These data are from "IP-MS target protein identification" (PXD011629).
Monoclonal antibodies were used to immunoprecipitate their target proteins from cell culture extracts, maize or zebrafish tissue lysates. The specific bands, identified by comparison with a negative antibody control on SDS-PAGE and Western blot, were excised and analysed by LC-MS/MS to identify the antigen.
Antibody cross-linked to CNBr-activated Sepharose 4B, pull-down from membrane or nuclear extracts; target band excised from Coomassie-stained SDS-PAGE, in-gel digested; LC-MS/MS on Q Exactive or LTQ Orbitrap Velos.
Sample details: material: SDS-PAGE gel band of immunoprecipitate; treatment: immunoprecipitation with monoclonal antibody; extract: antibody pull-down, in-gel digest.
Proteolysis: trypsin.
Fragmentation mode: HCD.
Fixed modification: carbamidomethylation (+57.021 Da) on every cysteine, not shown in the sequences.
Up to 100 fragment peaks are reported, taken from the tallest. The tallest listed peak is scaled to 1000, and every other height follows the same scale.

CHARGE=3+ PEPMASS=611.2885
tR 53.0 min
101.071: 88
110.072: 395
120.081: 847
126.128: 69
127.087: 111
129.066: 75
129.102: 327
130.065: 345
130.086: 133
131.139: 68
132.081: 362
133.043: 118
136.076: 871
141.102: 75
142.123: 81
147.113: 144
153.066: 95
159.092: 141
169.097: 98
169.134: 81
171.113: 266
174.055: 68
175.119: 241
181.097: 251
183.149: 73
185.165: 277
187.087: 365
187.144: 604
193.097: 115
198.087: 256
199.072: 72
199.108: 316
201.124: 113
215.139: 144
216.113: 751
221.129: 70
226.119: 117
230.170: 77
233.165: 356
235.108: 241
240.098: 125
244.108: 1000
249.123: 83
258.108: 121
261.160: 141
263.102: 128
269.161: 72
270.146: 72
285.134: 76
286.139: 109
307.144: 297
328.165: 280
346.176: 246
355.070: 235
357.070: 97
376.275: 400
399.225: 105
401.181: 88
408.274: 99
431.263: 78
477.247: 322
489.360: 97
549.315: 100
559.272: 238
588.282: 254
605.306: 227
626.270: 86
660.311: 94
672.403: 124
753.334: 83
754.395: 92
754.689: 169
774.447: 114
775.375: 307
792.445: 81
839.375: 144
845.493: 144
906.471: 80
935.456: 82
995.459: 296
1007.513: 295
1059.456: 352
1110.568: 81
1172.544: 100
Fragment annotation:
147.113	y1 +K
307.144	y2 +C
477.247	y4 +GL
605.306	y5 +Q
839.375	y7 +SM(ox)
1059.456	y9 +GY
1172.544	y10 +L
244.108	b2 +GW
660.311	b6
129.102	y1-H2O
130.086	y1-NH3
588.282	y5-NH3
775.375	y7-CH4SO
995.459	y9-CH4SO
216.113	a2
270.146	int APT
328.165	int PTF-H2O
346.176	int PTF
101.071	Q immonium
120.081	F immonium
133.043	C(cam) immonium
136.076	Y immonium
159.092	W immonium
Leading candidate: GWAPTFLGYSM(ox)QGLCK
Est. probability: 0.80
Other candidates: GWAPTFIGYSM(ox)QGLCK [0.20]
Mass alone cannot separate the I and L versions.
Observed mass: 1830.844 Da